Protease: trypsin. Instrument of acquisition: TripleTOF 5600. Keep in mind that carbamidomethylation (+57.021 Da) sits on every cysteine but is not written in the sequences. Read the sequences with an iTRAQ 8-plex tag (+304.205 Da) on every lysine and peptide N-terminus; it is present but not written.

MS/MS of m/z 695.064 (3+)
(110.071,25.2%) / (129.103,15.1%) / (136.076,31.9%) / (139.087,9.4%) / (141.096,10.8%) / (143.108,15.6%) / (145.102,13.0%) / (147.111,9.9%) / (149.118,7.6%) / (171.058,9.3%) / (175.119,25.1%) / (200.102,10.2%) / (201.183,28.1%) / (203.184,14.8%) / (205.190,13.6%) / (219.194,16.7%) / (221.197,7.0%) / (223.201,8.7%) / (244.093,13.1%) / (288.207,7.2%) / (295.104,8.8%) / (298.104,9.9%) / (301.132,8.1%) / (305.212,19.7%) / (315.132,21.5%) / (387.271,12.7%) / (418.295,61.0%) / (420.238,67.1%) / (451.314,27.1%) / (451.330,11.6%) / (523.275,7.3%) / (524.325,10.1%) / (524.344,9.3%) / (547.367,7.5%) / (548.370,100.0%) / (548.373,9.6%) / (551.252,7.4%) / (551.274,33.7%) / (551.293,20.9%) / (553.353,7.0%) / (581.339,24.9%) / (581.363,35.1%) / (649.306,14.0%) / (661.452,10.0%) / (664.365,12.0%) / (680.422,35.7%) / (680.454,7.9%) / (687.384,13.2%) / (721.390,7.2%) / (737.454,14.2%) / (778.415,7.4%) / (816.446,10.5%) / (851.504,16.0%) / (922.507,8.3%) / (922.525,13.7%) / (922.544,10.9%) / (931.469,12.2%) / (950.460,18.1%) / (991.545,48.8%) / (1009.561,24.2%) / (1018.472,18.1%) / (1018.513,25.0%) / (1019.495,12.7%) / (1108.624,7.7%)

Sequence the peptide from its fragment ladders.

The neutral mass calculated from the precursor m/z 695.064 and charge 3+ is 2082.170 Da.

y series | from C-terminus | start H2O + H+ (19.018):
y1 451.314: +432.296 = K(+304.21)
y2 548.370: +97.056 = P
y3 661.452: +113.082 = L/I
MH+ minus the last y ion: 1421.73 = an unread stretch

b ladder, read from the N-terminal end, beginning with a proton (1.007):
b1 418.295: +417.288 = L/I with the terminal +304.21
b2 581.363: +163.068 = Y
b3 680.422: +99.059 = V
b4 737.454: +57.032 = G
b5 851.504: +114.050 = N
b6 922.525: +71.021 = A
b7 1009.561: +87.036 = S
b8 1108.624: +99.063 = V

Between the cleavages of b 1108.624 and y 661.452, by the precursor mass: 314.11 = an unread stretch

The steps fix LYVGNASV[314.11]LPK, where a mass stands for residues that they leave open. Any L could be I.

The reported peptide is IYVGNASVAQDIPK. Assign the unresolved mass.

AQD accounts for the 314.11 gap (calc. 314.123).
Whole peptide: calculated 2082.193 Da, measured 2082.170.

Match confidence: 90%
Fragment matches: imm Y (136.076) | tag ion (305.212) | b1+ (418.295) | y1+ (451.314) | y2+ (548.370) | y8++ (581.339) | b2+ (581.363) | y3+ (661.452) | b3+ (680.422) | b4+ (737.454) | b5+ (851.504) | b6+ (922.525) | b7-H2O+ (991.545) | b7+ (1009.561) | b8+ (1108.624)